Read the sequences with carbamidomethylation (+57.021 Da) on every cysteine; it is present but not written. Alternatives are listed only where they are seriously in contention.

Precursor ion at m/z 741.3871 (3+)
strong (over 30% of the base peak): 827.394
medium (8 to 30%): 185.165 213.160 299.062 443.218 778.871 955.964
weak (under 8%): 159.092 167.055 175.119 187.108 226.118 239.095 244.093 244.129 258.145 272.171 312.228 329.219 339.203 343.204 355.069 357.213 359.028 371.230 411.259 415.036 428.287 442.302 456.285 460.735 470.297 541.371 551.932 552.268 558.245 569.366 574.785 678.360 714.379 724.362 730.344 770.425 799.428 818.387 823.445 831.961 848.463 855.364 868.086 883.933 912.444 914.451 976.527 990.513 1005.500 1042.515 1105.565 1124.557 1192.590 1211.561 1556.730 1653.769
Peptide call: VLVSGLPPSGSWQDLKDHMR (0.99)
Calculated mass: 2221.1314 Da
Explained intensity: 67%
Protein: Serine/arginine-rich splicing factor 9 (SRSF9, Q13242)
Protein's organism: Homo sapiens
Order not fixed by the main ion series: V1-L2, S9-W12, L15-K16, H18-M19
Peaks accounted for:
| m/z | ion |
|---|---|
| 159.09 | W immonium |
| 175.12 | y1 |
| 185.17 | a2 |
| 187.11 | internal-VS |
| 213.16 | b2 |
| 244.09 | internal-QD |
| 244.13 | internal-KD |
| 258.15 | internal-SGL |
| 312.23 | b3 |
| 357.21 | internal-DLK |
| 428.29 | a5 |
| 443.22 | y3 |
| 456.29 | b5 |
| 541.37 | a6 |
| 558.25 | y4 |
| 569.37 | b6 |
| 730.34 | y12 2+ |
| 778.87 | y13 2+ |
| 799.43 | y6 |
| 818.39 | y14-H2O 2+ |
| 827.39 | y14 2+ |
| 883.93 | y15 2+ |
| 912.44 | y16 2+ |
| 914.45 | y7 |
| 955.96 | y17 2+ |
| 1005.50 | y18 2+ |
| 1042.52 | y8 |
| 1211.56 | y9-NH3 |
| 1556.73 | y13 |
| 1653.77 | y14 |

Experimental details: Origin (species): Homo sapiens. Sample details: strain: HEK293T; material: cells. The protease used was trypsin. Fragmentation type: HCD.